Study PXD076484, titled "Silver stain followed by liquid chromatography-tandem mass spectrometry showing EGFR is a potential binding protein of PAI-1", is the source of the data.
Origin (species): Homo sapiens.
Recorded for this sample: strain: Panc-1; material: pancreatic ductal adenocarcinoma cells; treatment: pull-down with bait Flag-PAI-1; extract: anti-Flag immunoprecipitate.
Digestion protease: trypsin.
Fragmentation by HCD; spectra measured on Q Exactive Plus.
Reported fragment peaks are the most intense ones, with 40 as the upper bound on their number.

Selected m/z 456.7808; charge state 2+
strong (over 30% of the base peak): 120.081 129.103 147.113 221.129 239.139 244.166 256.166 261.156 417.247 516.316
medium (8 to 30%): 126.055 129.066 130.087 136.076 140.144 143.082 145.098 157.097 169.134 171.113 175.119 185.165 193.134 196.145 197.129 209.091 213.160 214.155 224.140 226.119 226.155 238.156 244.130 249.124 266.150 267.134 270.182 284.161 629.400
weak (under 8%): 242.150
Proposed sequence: (ac)-QLIVGVNK
Assignment confidence: possible
Measured neutral mass: 911.547 Da
Peak labels:
129.10 → y1-18
130.09 → y1-17
143.08 → a1
147.11 → y1
244.13 → y2-17
256.17 → a2
261.16 → y2
266.15 → b2-18
267.13 → b2-17
270.18 → internal IVG
284.16 → b2
417.25 → y4
516.32 → y5
629.40 → y6